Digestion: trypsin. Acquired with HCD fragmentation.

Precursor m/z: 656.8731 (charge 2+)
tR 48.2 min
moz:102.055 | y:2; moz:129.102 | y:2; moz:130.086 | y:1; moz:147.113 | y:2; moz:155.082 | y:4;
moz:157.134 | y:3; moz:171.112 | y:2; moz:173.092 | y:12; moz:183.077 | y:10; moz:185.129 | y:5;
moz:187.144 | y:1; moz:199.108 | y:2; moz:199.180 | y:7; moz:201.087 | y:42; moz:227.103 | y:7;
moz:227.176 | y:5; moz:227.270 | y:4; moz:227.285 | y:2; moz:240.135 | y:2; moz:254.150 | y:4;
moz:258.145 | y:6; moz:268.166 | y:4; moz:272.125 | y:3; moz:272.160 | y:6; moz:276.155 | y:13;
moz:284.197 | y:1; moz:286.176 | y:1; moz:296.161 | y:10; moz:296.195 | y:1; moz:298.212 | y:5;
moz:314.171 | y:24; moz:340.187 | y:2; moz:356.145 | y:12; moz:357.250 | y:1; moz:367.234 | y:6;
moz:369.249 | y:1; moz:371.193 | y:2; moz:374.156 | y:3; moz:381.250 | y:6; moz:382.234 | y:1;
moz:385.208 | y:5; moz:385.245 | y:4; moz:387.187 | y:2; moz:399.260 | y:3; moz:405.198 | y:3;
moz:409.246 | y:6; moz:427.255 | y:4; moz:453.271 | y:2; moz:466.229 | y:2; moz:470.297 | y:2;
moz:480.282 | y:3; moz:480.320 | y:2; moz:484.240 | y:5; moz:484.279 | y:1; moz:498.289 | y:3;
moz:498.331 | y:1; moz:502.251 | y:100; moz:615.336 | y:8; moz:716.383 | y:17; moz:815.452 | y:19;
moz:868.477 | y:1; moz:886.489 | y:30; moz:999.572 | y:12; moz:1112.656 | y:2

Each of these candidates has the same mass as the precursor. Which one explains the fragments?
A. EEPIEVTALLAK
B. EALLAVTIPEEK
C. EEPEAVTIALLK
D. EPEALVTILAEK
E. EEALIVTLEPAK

B, i.e. EALLAVTIPEEK. Matched ions (b and y): 2 for A, 14 for B, 2 for C, 4 for D and 1 for E.

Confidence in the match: confident, 99%
Marked peaks: y1 (147.113), y2 (276.155), y3 (405.198), y4 (502.251), y5 (615.336), y6 (716.383), y7 (815.452), y8 (886.489), y9 (999.572), y10 (1112.656), b2 (201.087), b3 (314.171), b4 (427.255), b5 (498.289), y1-H2O (129.102), y1-NH3 (130.086), y2-H2O (258.145), y3-H2O (387.187), y4-H2O (484.240), y8-H2O (868.477), b2-H2O (183.077), b3-H2O (296.161), b4-H2O (409.246), b5-H2O (480.282), a1 (102.055), a2 (173.092), a3 (286.176), a4 (399.260), a5 (470.297), int AL-CO (157.134), int AV (171.112), int AL (185.129), int PE-CO (199.108), int LL-CO (199.180), int PE (227.103), int LL (227.176), int AVT-H2O (254.150), int AVT (272.160), int LAV (284.197), int ALL (298.212), int IPE (340.187), int PEE (356.145), int ALLA (369.249), int LAVT (385.245)